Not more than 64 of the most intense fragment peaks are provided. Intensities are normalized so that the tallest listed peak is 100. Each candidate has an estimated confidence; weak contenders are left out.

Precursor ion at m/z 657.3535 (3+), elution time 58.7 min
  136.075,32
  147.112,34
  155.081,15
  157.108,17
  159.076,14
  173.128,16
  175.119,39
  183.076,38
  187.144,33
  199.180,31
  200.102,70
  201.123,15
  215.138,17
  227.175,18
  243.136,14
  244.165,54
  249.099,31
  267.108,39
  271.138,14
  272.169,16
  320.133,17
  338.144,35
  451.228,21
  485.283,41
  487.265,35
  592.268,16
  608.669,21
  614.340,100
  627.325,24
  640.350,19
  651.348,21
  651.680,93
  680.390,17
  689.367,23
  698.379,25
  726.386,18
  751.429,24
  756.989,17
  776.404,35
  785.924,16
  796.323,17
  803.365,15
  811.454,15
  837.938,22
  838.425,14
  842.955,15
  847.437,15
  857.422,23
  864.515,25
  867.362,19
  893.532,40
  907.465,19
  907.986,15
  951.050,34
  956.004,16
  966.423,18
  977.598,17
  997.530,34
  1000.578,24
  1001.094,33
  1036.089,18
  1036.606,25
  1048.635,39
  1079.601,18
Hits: {"REVLEALGEVMVSRPRE": "probable, 90%"}
Modified residues: none
Monoisotopic mass: 1969.0415 Da
Precursor mass error: -1.4 ppm
Matched intensity: 21%
Bond coverage: 5 of 16
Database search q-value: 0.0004
Organism: Homo sapiens
Order not fixed by the main ion series: V3-A6, G8-E9, V10-E17
Annotation: 487.265 -> y8^2+; 842.955 -> y15^2+; 907.465 -> y16^2+; 698.379 -> b6; 811.454 -> b7; 997.530 -> b9; 627.325 -> y5-NH3; 726.386 -> y6-NH3; 857.422 -> y7-NH3; 776.404 -> b14-H2O^2+; 651.348 -> p-H2O^3+; 651.680 -> p-NH3^3+

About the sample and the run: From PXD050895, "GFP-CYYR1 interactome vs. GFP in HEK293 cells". The biological material was derived from Homo sapiens. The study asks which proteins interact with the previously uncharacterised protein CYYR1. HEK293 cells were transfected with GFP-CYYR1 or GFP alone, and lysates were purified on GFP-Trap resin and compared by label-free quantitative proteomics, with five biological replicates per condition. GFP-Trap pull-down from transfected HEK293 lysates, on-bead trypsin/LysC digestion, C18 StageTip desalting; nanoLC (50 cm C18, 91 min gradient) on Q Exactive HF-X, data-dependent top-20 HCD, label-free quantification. Digestion of the proteins employed trypsin. Peptides were fragmented with HCD and the spectra were recorded on Q Exactive HF-X.